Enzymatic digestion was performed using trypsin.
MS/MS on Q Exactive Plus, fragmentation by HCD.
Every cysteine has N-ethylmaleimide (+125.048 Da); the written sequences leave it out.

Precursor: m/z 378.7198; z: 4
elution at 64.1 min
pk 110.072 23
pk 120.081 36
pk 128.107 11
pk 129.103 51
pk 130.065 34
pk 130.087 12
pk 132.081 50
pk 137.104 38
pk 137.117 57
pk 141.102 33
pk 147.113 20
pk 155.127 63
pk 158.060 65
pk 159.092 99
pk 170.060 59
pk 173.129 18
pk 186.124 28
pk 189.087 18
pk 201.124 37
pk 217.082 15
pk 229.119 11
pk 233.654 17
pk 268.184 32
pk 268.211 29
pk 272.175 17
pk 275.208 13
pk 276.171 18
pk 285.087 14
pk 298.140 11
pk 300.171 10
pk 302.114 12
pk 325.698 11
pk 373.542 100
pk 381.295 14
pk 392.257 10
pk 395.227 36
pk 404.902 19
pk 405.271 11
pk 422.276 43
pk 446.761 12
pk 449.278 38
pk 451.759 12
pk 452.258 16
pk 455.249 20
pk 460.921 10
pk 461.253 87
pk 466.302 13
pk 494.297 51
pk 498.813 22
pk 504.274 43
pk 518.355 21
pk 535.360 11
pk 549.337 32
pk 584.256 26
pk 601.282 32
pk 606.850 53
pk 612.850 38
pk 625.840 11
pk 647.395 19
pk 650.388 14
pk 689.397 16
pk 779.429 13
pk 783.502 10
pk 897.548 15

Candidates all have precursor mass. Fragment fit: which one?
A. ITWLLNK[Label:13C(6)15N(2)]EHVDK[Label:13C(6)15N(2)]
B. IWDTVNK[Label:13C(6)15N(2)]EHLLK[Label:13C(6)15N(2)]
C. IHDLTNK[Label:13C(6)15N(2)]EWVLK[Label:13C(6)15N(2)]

Answer: B

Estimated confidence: confident, 99%
Peak annotations:
y1 155.127
y2 268.211
y3 381.295
y4 518.355
y5 647.395
y6 783.502
y6²⁺ 392.257
y7 897.548
y7²⁺ 449.278
y8²⁺ 498.813
y9²⁺ 549.337
y10²⁺ 606.850
y10³⁺ 404.902
b2 300.171
y1-H2O 137.117
a2 272.175
H immonium 110.072
W immonium 159.092